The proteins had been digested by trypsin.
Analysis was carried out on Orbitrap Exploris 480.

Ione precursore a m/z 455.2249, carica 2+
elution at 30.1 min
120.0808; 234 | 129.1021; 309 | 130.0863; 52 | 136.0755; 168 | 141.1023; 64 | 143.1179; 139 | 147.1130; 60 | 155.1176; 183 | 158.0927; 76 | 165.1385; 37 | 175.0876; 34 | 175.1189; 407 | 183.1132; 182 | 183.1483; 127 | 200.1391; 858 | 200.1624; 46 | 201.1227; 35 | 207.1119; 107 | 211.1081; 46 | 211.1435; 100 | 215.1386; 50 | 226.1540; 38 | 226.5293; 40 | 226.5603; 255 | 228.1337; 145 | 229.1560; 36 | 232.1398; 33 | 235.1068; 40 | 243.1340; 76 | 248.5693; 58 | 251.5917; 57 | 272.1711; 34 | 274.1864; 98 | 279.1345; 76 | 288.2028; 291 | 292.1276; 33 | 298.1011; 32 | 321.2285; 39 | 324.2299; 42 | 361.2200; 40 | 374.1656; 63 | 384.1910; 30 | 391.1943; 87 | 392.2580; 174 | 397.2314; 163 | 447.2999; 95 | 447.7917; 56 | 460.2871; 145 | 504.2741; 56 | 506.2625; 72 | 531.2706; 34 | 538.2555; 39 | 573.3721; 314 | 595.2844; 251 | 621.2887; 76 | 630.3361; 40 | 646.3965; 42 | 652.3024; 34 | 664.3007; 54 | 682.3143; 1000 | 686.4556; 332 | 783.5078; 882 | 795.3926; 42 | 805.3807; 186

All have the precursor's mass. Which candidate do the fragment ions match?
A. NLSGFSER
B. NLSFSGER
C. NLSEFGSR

Option A: NLSGFSER. The matched b and y ions number 7 for A, 5 for B and 5 for C.

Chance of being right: 99%
Fragment annotation:
175.1189 → y(1)
391.1943 → y(3)
538.2555 → y(4)
595.2844 → y(5)
682.3143 → y(6)
795.3926 → y(7)
228.1337 → b(2)
158.0927 → y(1)-NH3
374.1656 → y(3)-NH3
664.3007 → y(6)-H2O
211.1081 → b(2)-NH3
200.1391 → a(2)
292.1276 → int(SGF)
120.0808 → imm F